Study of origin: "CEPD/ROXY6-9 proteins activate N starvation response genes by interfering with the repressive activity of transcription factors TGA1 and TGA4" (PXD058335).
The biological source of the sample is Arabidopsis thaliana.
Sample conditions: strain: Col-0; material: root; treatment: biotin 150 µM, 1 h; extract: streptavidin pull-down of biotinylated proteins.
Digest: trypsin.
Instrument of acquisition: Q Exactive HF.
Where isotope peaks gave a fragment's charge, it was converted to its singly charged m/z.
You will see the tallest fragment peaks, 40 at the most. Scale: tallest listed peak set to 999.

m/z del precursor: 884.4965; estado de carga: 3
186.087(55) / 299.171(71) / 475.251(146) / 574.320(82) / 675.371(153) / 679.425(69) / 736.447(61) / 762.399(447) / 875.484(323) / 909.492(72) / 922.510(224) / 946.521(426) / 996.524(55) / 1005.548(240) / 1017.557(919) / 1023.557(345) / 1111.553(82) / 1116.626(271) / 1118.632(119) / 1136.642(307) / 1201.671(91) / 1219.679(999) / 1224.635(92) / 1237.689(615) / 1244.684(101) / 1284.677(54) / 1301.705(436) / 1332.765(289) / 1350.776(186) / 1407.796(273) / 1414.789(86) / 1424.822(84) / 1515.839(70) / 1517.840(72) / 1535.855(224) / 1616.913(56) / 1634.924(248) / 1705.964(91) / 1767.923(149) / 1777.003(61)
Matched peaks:
y_5: 475.251
y_6 +V: 574.320
y_7 +T: 675.371
y_8 +S: 762.399
y_9 +I: 875.484
y_10 +A: 946.521
y_11 +A: 1017.557
y_12 +V: 1116.626
y_13 +Q: 1244.684
y_14 +G: 1301.705
y_15 +I: 1414.789
y_16 +T: 1515.839
b_6: 679.425
b_7 +G: 736.447
b_9 +GE: 922.510
b_10 +T: 1023.557
b_11 +L: 1136.642
b_12 +T: 1237.689
b_13 +I: 1350.776
b_14 +G: 1407.796
b_15 +Q: 1535.855
b_16 +V: 1634.924
b_17 +A: 1705.964
b_18 +A: 1777.003
y_14-NH3: 1284.677
b_10-H2O: 1005.548
b_11-H2O: 1118.632
b_12-H2O: 1219.679
b_13-H2O: 1332.765
b_15-H2O: 1517.840
b_16-H2O: 1616.913
int GQ: 186.087
int IGQ: 299.171
Assignment: RPVVNLGGETLTIGQVAAISTVGGS(fo)VK (85%)
Mods: formylation on S25; Calculated mass: 2650.4654 Da; Intensity explained: 93%; Bond coverage: 16 of 26; Precursor neutral mass: 2650.468 Da